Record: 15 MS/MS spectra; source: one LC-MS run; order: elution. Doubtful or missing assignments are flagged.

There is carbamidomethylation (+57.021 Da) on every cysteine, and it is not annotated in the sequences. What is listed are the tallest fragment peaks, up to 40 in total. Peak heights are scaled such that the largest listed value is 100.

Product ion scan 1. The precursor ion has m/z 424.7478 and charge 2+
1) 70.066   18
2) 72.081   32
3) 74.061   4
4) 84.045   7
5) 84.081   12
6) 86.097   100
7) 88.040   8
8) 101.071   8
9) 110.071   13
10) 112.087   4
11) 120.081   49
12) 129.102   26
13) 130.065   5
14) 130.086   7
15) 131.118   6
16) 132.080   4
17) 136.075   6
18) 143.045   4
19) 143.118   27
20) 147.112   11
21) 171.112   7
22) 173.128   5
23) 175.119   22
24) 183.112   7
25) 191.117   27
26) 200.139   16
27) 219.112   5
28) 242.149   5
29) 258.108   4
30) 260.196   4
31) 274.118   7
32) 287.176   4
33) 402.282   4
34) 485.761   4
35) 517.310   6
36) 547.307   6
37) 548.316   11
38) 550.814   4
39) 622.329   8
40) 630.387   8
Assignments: nothing assigned
Ranked matches: unassigned

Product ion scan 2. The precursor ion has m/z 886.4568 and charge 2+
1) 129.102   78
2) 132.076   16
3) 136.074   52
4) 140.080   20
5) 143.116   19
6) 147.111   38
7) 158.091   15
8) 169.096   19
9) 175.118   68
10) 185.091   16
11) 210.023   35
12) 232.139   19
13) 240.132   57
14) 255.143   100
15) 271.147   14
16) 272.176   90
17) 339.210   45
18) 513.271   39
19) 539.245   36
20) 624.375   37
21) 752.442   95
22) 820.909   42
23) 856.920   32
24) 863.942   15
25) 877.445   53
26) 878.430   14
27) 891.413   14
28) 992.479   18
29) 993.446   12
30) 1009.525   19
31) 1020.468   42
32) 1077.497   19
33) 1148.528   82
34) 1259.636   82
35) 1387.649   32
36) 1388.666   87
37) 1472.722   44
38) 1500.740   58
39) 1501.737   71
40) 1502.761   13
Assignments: nothing assigned
Ranked matches: unknown

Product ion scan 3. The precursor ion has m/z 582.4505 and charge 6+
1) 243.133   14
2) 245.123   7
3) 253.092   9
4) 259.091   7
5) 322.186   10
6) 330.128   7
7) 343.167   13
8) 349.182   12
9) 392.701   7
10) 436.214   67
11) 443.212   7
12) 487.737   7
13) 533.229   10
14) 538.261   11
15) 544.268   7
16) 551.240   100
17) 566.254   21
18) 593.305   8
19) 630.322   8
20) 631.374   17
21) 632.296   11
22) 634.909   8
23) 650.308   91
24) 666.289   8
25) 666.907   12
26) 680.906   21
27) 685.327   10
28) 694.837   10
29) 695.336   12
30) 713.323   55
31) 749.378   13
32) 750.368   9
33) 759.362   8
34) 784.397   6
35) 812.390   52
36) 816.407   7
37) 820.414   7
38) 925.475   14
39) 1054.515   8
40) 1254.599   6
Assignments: nothing assigned
Ranked matches: no reliable match

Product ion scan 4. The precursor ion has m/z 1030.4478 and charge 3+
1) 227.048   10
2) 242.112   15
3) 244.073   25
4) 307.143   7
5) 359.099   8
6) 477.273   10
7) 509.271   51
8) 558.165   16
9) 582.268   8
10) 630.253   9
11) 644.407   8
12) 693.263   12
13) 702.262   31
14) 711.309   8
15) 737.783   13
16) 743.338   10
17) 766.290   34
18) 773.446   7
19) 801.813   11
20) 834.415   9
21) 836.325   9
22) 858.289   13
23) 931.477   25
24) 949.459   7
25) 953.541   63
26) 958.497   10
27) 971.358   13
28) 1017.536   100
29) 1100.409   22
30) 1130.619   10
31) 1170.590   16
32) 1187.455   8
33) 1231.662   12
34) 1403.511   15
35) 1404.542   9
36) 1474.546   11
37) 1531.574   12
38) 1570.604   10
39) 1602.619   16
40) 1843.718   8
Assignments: y5 = 644.407 | y9 = 1130.619 | y10 +T = 1231.662
Ranked matches: {"LYPSYDTDDDEEDGGDATETQQVVLWK": "tentative"}

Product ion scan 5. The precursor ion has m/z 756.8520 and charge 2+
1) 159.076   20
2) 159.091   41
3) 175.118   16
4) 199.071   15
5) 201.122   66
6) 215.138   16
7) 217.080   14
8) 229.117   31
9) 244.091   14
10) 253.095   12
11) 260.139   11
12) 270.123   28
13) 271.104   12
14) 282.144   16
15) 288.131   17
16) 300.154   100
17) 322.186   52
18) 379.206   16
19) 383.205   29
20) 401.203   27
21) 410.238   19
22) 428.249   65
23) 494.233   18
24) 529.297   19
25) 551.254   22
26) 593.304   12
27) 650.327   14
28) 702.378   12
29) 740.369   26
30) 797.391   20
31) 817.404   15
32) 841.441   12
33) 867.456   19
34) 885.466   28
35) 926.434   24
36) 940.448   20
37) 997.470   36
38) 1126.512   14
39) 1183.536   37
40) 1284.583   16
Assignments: nothing assigned
Ranked matches: none found

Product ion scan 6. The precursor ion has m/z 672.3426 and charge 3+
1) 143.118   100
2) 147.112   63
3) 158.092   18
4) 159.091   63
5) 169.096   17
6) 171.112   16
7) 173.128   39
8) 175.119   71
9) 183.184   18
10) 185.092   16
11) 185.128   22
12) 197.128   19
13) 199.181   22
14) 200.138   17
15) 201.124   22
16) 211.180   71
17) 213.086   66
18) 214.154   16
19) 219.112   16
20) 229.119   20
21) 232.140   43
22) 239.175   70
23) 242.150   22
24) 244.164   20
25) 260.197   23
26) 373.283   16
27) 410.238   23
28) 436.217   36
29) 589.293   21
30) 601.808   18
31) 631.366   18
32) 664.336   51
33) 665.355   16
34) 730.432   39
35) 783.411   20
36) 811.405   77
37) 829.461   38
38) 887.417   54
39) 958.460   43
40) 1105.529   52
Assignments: nothing assigned
Ranked matches: no peptide assigned

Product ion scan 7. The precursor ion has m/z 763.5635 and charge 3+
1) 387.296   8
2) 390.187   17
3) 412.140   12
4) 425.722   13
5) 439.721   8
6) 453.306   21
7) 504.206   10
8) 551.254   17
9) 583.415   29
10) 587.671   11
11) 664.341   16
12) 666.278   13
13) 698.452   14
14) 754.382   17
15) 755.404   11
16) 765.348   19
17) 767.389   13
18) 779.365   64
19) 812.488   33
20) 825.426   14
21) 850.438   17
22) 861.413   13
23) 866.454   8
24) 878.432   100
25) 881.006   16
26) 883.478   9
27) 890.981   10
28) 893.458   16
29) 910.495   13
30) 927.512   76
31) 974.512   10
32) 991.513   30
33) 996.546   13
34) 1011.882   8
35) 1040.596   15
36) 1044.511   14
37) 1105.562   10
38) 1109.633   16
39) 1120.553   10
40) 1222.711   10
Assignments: nothing assigned
Ranked matches: none found

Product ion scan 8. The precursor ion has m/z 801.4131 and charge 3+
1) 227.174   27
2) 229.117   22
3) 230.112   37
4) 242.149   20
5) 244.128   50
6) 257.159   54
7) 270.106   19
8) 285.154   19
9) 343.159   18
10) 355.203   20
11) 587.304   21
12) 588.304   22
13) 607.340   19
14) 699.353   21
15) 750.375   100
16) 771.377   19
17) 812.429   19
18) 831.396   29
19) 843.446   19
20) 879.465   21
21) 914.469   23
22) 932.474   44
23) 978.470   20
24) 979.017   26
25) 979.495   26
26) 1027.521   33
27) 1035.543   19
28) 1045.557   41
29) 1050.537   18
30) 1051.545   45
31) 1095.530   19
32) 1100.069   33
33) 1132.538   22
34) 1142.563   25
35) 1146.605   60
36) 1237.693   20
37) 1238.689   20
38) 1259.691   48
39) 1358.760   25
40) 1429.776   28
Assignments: nothing assigned
Ranked matches: no reliable match

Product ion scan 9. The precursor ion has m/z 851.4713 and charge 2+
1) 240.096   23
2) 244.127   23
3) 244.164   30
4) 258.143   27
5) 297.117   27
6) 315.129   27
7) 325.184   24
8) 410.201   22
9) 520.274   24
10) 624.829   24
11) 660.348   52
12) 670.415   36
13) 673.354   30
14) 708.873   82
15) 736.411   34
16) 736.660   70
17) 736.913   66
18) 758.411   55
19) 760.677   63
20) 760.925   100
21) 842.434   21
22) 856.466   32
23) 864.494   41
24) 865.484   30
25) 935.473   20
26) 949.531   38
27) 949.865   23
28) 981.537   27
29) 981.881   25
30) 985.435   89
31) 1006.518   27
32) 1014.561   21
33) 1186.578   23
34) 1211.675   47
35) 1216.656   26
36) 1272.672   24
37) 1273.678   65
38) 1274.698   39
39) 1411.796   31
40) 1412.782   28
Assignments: y6-NH3 = 673.354
Ranked matches: {"ISSLEQQLLTELATR": "tentative"}

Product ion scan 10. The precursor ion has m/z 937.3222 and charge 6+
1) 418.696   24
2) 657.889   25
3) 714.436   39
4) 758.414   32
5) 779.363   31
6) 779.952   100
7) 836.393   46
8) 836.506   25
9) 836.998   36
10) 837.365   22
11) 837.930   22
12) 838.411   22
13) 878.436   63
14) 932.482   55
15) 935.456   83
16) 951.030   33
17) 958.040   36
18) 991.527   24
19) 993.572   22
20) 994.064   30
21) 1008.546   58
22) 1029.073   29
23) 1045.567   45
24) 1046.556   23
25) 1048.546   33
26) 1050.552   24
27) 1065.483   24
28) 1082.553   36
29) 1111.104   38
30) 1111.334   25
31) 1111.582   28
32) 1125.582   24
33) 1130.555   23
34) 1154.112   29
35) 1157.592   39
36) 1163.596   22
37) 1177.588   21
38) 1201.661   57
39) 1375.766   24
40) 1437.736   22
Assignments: nothing assigned
Ranked matches: no peptide assigned

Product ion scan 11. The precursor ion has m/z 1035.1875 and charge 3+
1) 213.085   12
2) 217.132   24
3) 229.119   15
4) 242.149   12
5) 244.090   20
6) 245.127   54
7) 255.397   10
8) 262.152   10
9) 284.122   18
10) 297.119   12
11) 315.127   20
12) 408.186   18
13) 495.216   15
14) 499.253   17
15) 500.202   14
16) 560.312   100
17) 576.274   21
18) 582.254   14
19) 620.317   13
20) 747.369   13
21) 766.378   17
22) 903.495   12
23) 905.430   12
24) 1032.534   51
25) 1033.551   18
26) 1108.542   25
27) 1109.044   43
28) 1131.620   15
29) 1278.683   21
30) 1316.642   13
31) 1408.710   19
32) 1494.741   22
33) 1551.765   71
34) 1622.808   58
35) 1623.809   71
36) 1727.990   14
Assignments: nothing assigned
Ranked matches: unassigned

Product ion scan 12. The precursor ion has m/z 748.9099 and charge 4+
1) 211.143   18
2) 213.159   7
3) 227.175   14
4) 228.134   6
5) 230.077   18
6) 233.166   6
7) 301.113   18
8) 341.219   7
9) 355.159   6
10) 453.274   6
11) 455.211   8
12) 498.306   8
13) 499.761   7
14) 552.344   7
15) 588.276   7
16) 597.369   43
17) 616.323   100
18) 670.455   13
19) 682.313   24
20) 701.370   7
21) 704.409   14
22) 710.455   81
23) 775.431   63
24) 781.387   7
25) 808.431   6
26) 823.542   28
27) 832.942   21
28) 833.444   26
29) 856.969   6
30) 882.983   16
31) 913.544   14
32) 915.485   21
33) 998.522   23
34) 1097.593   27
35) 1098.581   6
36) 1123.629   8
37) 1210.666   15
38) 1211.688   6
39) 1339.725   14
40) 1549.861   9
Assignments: nothing assigned
Ranked matches: no confident match

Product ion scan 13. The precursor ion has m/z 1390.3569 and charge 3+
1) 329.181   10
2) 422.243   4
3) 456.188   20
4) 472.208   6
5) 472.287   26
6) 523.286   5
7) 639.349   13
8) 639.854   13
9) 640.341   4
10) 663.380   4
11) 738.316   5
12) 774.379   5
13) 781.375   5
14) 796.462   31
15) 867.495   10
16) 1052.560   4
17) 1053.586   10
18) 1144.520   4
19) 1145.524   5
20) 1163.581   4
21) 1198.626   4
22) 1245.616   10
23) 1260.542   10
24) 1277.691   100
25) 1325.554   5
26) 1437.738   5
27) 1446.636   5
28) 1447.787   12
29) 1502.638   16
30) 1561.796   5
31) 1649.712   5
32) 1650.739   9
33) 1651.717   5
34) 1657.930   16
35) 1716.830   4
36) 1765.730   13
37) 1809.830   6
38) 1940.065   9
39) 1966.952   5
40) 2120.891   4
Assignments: nothing assigned
Ranked matches: no peptide assigned

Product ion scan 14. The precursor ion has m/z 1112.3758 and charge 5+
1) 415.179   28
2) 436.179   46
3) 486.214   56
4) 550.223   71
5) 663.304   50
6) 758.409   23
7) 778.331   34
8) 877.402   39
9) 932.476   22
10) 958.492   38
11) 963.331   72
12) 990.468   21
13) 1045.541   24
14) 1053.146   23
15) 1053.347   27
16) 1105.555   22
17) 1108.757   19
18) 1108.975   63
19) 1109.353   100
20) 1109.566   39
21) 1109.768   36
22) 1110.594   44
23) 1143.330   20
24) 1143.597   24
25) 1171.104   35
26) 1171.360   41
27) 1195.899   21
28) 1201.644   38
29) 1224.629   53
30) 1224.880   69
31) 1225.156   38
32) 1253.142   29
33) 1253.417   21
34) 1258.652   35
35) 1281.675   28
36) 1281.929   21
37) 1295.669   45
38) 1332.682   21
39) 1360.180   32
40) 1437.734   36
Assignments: nothing assigned
Ranked matches: no peptide assigned

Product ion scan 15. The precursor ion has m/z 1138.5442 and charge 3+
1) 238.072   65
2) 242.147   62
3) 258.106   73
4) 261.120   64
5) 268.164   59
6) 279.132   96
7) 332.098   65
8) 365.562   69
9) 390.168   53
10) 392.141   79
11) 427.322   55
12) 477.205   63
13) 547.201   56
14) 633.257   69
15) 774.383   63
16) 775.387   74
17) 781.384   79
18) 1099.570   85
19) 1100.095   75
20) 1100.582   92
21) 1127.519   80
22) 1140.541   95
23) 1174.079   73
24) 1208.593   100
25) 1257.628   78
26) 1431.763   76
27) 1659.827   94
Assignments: nothing assigned
Ranked matches: not identified

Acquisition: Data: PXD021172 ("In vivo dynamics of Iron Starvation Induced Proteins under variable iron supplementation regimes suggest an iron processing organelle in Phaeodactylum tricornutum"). Species of origin: Phaeodactylum tricornutum. Conditions of this sample: material: cells. enzyme=trypsin. The mass spectrometer used for acquisition was Q Exactive Plus.